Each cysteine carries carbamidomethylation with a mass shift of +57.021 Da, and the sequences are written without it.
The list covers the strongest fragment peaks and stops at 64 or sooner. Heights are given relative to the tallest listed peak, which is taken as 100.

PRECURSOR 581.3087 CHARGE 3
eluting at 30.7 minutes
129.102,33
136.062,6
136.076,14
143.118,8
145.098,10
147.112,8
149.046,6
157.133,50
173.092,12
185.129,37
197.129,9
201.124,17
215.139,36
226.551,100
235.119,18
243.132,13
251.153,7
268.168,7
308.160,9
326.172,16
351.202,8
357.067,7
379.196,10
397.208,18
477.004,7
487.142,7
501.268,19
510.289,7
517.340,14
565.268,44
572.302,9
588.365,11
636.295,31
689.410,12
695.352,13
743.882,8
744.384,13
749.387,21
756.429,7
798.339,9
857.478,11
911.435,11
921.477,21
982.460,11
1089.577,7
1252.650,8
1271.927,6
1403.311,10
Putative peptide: ALAPHYEEAATALKEK - 0.99
Modified residues: none | Chemical formula: C78H124N20O25 | Monoisotopic mass: 1740.9046 Da | Precursor error: -0.2 ppm | Order not fixed by the main ion series: A1-L2, L13-E15
Annotation:
157.133,a2
185.129,b2
129.102,y1-H2O
517.340,y4
136.076,Imm-Y
695.352,y12(2+)
744.384,y13(2+)+i
689.410,y6
982.460,b9
588.365,y5
911.435,b8
1252.650,y11
743.882,y13(2+)
147.112,y1
1089.577,y10

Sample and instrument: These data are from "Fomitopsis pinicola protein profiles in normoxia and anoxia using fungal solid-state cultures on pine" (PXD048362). This sample is of Fomitopsis pinicola origin. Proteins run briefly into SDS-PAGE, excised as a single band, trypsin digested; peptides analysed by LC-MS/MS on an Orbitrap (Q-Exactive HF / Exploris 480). enzyme=trypsin. The data come from Orbitrap Exploris 480.